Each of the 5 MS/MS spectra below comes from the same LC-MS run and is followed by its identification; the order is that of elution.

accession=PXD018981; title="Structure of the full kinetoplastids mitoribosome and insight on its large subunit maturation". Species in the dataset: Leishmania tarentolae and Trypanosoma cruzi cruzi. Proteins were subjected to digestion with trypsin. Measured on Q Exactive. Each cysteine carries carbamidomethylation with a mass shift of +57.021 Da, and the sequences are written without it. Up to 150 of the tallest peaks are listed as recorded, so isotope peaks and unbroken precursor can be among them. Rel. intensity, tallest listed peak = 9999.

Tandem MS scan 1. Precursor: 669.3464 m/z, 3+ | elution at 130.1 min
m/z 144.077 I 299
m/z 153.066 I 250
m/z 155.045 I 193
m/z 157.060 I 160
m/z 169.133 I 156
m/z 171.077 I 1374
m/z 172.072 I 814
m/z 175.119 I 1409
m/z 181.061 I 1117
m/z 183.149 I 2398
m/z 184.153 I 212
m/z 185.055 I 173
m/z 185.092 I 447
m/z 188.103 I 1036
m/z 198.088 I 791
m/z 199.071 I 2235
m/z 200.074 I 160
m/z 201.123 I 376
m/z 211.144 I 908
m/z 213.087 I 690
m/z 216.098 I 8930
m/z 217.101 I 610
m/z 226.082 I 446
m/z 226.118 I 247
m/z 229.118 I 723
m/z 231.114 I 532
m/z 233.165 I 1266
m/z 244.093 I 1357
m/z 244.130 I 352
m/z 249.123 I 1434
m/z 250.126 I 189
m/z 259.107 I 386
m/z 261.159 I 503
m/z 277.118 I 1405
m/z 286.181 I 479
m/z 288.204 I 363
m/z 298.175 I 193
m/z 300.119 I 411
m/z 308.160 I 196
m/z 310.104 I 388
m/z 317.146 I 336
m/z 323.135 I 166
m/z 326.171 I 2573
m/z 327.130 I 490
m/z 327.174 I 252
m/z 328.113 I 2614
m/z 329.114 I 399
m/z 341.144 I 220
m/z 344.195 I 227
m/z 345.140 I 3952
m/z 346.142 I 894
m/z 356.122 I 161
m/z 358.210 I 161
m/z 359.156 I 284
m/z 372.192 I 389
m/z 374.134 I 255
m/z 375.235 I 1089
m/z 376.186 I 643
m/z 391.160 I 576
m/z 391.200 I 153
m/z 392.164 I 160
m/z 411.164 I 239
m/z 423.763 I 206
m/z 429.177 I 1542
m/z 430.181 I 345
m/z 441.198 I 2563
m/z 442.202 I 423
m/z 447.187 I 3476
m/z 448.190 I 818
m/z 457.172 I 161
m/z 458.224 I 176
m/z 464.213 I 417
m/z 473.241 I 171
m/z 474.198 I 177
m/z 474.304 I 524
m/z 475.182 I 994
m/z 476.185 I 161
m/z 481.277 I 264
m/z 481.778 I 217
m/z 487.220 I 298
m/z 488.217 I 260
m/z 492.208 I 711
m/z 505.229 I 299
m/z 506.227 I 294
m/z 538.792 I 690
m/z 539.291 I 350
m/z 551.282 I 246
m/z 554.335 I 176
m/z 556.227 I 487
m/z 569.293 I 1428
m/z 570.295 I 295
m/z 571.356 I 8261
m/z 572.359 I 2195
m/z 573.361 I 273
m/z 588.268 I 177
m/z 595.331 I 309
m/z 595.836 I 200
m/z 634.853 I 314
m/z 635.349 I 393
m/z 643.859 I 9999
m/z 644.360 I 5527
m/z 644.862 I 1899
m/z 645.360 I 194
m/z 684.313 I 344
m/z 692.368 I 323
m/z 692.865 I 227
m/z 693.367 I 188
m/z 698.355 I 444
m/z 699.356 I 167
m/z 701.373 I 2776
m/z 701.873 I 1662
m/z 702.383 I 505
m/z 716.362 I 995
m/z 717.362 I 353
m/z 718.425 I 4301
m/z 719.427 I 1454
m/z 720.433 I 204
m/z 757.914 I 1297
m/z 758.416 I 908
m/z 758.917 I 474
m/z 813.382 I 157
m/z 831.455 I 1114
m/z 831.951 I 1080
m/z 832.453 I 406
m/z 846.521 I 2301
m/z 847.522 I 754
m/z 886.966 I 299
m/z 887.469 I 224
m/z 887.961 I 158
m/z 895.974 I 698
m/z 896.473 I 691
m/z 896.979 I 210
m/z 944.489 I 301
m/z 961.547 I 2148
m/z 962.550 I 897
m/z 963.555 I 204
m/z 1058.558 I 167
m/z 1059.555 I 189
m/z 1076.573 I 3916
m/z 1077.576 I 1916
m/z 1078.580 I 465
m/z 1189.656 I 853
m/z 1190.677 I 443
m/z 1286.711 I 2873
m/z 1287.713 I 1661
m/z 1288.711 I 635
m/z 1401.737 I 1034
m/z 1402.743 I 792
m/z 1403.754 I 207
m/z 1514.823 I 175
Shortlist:
#1 TNEFIDPIDDKFPVSIR	firm
Elemental formula: C91H140N22O29 | Theoretical neutral mass: 2005.0157 Da | Matched intensity: 87% | Stretches of unproven order: T1-N2
Fragment ions:
643.859	y11^2+
216.098	b2
571.356	y5
644.360	y11^2+ isotope
718.425	y6
345.140	b3
1076.573	y9
1286.711	y11
701.373	y12^2+
328.113	b3-NH3
326.171	internal IDP
441.198	internal DPID
183.149	internal PI-CO
846.521	y7
199.071	b2-NH3
572.359	y5 isotope
961.547	y8
1077.576	y9 isotope
644.862	y11^2+ 2nd isotope
701.873	y12^2+ isotope
1287.713	y11 isotope
719.427	y6 isotope
249.123	internal EF-CO
569.293	internal PIDDK
175.119	y1
277.118	internal EF
244.093	internal NE
757.914	y13^2+
233.165	internal FI-CO
831.455	y14^2+
375.235	y3
831.951	y14^2+ isotope
188.103	a2
1401.737	y12
716.362	internal PIDDKF
475.182	b4-NH3
211.144	internal PI
758.416	y13^2+ isotope
962.550	y8 isotope
346.142	b3 isotope
1189.656	y10
1402.743	y12 isotope
198.088	b2-H2O
847.522	y7 isotope
229.118	internal ID
492.208	b4
895.974	y15^2+
896.473	y15^2+ isotope
538.792	y9^2+
213.087	internal DP
376.186	internal FID
1288.711	y11 2nd isotope
217.101	b2 isotope
391.160	internal NEF
474.304	y4
261.159	internal FI
327.130	b3-H2O
286.181	y5^2+
758.917	y13^2+ 2nd isotope
1078.580	y9 2nd isotope
185.092	internal DP-CO
226.082	internal NE-H2O
442.202	internal DPID isotope
464.213	a4
832.453	y14^2+ 2nd isotope
329.114	b3-NH3 isotope
635.349	y11-NH3^2+
259.107	internal EF-H2O
201.123	internal SI
288.204	y2
717.362	internal PIDDKF isotope
244.130	internal DK
539.291	y9^2+ isotope
317.146	a3
692.368	y12-H2O^2+
634.853	y11-H2O^2+
595.331	y10^2+
505.229	internal EFID
886.966	y15-H2O^2+
570.295	internal PIDDK isotope
506.227	internal DDKF
359.156	internal DDK
573.361	y5 2nd isotope
481.277	y8^2+
327.174	internal IDP isotope
344.195	internal FPV
692.865	y12-H2O^2+ isotope
887.469	y15-H2O^2+ isotope
481.778	y8^2+ isotope
184.153	internal PI-CO isotope
896.979	y15^2+ 2nd isotope
1403.754	y12 2nd isotope
423.763	y7^2+
720.433	y6 2nd isotope
963.555	y8 2nd isotope
595.836	y10^2+ isotope
645.360	y11^2+ 3rd isotope
250.126	internal EF-CO isotope
1059.555	y9-NH3
693.367	y12-H2O^2+ 2nd isotope
588.268	b5-NH3
474.198	b4-H2O
554.335	y5-NH3
1514.823	y13
473.241	internal FIDP
1058.558	y9-H2O
358.210	y3-NH3
476.185	b4-NH3 isotope
200.074	b2-NH3 isotope
392.164	internal NEF isotope
391.200	internal DKF

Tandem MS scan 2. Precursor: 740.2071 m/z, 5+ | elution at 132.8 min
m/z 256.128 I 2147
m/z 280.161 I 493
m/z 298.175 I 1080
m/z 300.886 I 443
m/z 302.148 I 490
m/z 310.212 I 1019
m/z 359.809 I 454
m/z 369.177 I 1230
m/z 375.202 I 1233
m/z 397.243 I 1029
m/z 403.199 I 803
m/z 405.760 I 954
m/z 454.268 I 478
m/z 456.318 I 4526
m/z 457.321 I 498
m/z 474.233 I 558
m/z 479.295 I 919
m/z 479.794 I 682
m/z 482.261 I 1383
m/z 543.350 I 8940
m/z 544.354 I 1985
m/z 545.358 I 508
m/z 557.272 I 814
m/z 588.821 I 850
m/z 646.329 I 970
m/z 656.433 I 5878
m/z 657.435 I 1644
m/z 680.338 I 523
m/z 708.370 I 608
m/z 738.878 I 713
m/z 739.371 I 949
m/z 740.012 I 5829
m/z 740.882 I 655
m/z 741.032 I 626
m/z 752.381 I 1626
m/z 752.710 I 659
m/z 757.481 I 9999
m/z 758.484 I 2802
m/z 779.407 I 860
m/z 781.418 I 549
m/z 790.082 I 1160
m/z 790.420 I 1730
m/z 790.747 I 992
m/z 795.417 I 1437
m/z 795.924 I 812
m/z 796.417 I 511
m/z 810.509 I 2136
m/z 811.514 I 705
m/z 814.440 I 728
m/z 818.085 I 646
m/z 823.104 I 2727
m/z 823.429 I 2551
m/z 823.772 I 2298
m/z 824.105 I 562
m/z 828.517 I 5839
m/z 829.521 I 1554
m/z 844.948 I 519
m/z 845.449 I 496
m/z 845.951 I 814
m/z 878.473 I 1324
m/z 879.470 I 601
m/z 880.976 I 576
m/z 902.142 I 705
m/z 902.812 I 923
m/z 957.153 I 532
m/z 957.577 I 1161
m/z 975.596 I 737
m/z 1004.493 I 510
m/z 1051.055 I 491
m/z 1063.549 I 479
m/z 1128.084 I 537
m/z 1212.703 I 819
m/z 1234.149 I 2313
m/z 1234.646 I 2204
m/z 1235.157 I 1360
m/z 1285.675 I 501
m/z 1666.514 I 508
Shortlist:
#1 APAELKGASTHLDQGIVATEQHLVPSAFATLSPIVK	good
Elemental formula: C166H270N44O51 | Theoretical neutral mass: 3695.9887 Da | Matched intensity: 72% | Stretches of unproven order: A1-E4, K6-H11, Q14-I16, A18-H22, P25-F28, P33-K36
Fragment ions:
757.481	y7
543.350	y5
656.433	y6
828.517	y8
456.318	y4
758.484	y7 isotope
823.104	b24^3+
1234.149	b24^2+
1234.646	b24^2+ isotope
256.128	internal PSA
810.509	y8-H2O
544.354	y5 isotope
790.420	b23^3+ isotope
657.435	y6 isotope
752.381	b22^3+
829.521	y8 isotope
795.417	b16^2+
482.261	b5
1235.157	b24^2+ 2nd isotope
369.177	b4
957.577	y9-H2O
790.082	b23^3+
298.175	internal LSP
397.243	internal LVPS
310.212	internal LVP
646.329	b13^2+
405.760	y8-H2O^2+
479.295	y9-H2O^2+
588.821	b12^2+
1212.703	y12-H2O
845.951	b17^2+ 2nd isotope
795.924	b16^2+ isotope
403.199	internal PSAF
811.514	y8-H2O isotope
479.794	y9-H2O^2+ isotope
752.710	b22^3+ isotope
474.233	internal PSAFA
844.948	b17^2+
545.358	y5 2nd isotope
457.321	y4 isotope
845.449	b17^2+ isotope
1063.549	b11
454.268	a5

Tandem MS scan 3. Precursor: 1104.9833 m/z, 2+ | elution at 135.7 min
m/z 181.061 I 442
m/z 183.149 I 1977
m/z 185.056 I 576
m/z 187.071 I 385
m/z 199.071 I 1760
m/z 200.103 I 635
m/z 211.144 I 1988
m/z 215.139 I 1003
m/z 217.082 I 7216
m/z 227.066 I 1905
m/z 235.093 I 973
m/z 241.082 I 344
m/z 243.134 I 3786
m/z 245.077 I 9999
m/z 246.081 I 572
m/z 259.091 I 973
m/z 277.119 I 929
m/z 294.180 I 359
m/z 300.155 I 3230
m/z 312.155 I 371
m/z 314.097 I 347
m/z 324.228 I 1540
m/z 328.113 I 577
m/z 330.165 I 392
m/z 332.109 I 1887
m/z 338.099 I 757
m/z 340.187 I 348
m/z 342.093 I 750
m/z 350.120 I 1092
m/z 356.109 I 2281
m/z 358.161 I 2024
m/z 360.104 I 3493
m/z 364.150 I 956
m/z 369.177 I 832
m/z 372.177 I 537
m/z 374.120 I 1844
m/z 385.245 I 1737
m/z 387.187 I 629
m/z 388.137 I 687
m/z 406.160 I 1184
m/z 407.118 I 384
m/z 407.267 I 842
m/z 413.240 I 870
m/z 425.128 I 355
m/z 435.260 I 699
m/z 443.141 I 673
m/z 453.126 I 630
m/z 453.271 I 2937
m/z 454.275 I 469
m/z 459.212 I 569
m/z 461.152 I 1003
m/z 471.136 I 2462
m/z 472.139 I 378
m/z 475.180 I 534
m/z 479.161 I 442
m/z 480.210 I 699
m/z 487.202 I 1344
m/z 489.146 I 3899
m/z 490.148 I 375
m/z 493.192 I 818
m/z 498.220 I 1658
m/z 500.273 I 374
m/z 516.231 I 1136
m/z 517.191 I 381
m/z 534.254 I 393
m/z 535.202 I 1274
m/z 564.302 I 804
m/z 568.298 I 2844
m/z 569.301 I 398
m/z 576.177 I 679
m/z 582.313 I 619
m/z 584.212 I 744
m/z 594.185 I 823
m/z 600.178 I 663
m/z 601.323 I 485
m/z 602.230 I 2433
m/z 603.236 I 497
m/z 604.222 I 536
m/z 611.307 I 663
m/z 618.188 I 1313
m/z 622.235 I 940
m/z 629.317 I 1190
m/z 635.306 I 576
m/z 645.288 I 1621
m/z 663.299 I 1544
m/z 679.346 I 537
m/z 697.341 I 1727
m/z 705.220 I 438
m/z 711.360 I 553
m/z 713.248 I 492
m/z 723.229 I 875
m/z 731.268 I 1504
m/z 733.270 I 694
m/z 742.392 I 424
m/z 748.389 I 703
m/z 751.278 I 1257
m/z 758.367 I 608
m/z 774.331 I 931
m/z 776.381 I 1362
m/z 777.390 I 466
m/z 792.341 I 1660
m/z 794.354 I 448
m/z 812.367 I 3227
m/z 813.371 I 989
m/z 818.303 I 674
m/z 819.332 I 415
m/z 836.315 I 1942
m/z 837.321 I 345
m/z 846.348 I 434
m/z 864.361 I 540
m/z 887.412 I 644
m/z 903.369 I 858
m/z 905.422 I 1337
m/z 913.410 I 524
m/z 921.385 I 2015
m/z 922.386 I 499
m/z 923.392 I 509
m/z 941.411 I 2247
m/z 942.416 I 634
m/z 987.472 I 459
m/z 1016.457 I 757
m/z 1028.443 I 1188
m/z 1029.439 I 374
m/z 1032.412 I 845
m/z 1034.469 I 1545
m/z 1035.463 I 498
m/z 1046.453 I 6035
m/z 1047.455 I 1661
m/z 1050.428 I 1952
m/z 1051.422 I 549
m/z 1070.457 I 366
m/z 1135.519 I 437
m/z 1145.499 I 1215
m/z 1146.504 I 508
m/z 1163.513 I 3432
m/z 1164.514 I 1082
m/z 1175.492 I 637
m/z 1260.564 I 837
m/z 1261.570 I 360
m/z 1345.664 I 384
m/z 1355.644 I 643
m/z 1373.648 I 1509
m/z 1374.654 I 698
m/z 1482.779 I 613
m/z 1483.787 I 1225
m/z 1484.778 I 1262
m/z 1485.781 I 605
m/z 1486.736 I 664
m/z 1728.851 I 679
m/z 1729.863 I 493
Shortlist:
#1 IEGISEFEEEPILEDEDES	firm
Elemental formula: C94H141N19O42 | Theoretical neutral mass: 2207.9481 Da | Matched intensity: 54% | Stretches of unproven order: I1-E2, E18-S19
Fragment ions:
217.082	y2-H2O
1046.453	y9
489.146	internal EDED
243.134	b2
360.104	internal DED
1163.513	b10
300.155	b3
453.271	internal EPIL
568.298	internal PILED
356.109	internal EDE-H2O
358.161	internal LED
836.315	y7
332.109	y3-H2O
374.120	internal EDE
385.245	a4
697.341	internal PILEDE
1047.455	y9 isotope
1034.469	b9
324.228	internal PIL
1373.648	b12
776.381	b7
487.202	internal LEDE
905.422	b8
535.202	internal EFEE
1145.499	b10-H2O
629.317	b6
1028.443	y9-H2O
406.160	internal EFE
350.120	y3
1164.514	b10 isotope
215.139	a2
461.152	y4-H2O
235.093	y2
364.150	internal SEF
723.229	y6
413.240	b4
1260.564	b11
594.185	y5
493.192	internal SEFE
1016.457	b9-H2O
342.093	internal DED-H2O
748.389	a7
1374.654	b12 isotope
388.137	internal EEE
576.177	y5-H2O
818.303	y7-H2O
1486.736	b13
611.307	b6-H2O
887.412	b8-H2O
1355.644	b12-H2O
1175.492	y10
387.187	internal EGIS
758.367	b7-H2O
1146.504	b10-H2O isotope
1035.463	b9 isotope
601.323	a6
454.275	internal EPIL isotope
777.390	b7 isotope
479.161	y4
705.220	y6-H2O
1135.519	a10
569.301	internal PILED isotope
330.165	internal ISE
490.148	internal EDED isotope
1029.439	y9-H2O isotope
500.273	b5
312.155	internal ISE-H2O
1261.570	b11 isotope
340.187	internal EPI
837.321	y7 isotope

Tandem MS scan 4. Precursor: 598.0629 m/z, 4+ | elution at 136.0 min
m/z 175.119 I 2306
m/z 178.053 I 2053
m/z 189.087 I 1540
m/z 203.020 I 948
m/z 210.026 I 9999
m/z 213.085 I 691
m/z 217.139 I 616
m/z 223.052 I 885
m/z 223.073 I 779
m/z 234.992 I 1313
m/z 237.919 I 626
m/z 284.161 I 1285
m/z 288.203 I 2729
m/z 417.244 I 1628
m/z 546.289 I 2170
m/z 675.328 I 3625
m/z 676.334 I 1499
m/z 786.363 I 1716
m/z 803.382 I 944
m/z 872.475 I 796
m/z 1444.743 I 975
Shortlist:
#1 TSLAEEKLLQMIASAQEEELR	good
Elemental formula: C101H173N27O37S | Theoretical neutral mass: 2388.2206 Da | Matched intensity: 52% | Stretches of unproven order: T1-S2, L3-L8, L9-A15
Fragment ions:
675.328	y5
288.203	y2
175.119	y1
546.289	y4
786.363	y6-NH3
417.244	y3
189.087	b2
676.334	y5 isotope
284.161	b3-H2O
803.382	y6
872.475	b8

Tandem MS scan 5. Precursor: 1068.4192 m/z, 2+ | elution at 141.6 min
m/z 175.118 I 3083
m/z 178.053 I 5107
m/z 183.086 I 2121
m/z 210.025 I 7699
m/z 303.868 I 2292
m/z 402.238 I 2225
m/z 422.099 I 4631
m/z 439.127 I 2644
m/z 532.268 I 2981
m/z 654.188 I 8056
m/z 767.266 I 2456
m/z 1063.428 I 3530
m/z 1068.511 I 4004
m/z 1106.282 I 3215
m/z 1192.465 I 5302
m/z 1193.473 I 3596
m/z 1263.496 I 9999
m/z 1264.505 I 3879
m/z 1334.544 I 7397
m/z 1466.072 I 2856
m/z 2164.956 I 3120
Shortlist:
#1 CYDYSLAAEDDEGDEVER	good
Elemental formula: C87H126N22O39S | Theoretical neutral mass: 2134.8273 Da | Matched intensity: 47% | Stretches of unproven order: C1-D3, Y4-L6, D10-D14, E15-E17
Fragment ions:
1263.496	y11
1334.544	y12
1192.465	y10
1264.505	y11 isotope
1193.473	y10 isotope
1063.428	y9
175.118	y1
532.268	y4
439.127	b3